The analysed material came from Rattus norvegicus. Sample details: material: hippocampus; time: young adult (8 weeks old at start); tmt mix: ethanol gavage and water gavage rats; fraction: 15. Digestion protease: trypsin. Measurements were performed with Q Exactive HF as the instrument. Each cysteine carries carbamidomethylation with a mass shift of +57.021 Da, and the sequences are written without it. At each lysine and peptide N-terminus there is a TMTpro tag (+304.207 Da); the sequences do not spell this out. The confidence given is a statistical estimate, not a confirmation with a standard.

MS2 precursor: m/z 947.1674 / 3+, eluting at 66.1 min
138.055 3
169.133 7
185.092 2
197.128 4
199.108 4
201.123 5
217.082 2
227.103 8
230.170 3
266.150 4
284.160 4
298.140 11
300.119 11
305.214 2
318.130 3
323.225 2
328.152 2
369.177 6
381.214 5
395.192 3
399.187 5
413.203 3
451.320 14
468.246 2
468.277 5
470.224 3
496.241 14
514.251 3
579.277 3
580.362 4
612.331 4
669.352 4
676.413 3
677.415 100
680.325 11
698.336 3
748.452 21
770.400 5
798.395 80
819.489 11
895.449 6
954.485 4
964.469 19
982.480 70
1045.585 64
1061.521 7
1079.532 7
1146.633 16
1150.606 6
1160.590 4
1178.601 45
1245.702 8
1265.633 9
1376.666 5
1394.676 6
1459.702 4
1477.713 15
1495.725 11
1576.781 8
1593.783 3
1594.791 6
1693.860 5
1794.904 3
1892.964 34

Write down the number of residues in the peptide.
Residue count: 22.

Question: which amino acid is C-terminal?
K = lysine.

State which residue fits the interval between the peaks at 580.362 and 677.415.
The difference is 97.053, which corresponds to proline (P), residue mass 97.053.

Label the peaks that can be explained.
internal-PV-CO: 169.133
internal-PS: 185.092
internal-PV: 197.128
internal-TP: 199.108
internal-TV: 201.123
internal-SE: 217.082
internal-EP: 227.103
internal-SPV-H2O: 266.150
internal-SPV: 284.160
internal-PEA: 298.140
internal-SET-H2O: 300.119
cleaved tag: 305.214
internal-SET: 318.130
internal-TPE: 328.152
internal-PEAA: 369.177
internal-PSPV: 381.214
internal-TPEA: 399.187
internal-PVSE: 413.203
y1: 451.320
internal-PSPVS: 468.246
b1: 468.277
internal-PVSET: 514.251
y2: 580.362
b3: 612.331
b4: 669.352
y3: 677.415
y4: 748.452
a5: 770.400
b5: 798.395
y5: 819.489
b6: 895.449
a7: 954.485
b7-H2O: 964.469
b7: 982.480
y7: 1045.585
b8-H2O: 1061.521
b8: 1079.532
y8: 1146.633
a9: 1150.606
b9-H2O: 1160.590
b9: 1178.601
y9: 1245.702
b10: 1265.633
b11-H2O: 1376.666
b11: 1394.676
b12-H2O: 1477.713
b12: 1495.725
b13-H2O: 1576.781
b13: 1594.791
b14: 1693.860
b15: 1794.904

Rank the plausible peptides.
YGSGEPSPVSETVVTPEAAPEK (secure, 99%)

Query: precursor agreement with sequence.
The deviation from the calculated m/z of 947.1667 is +0.7 ppm.

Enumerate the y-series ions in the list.
y1, y2, y3, y4, y5, y7, y8 and y9.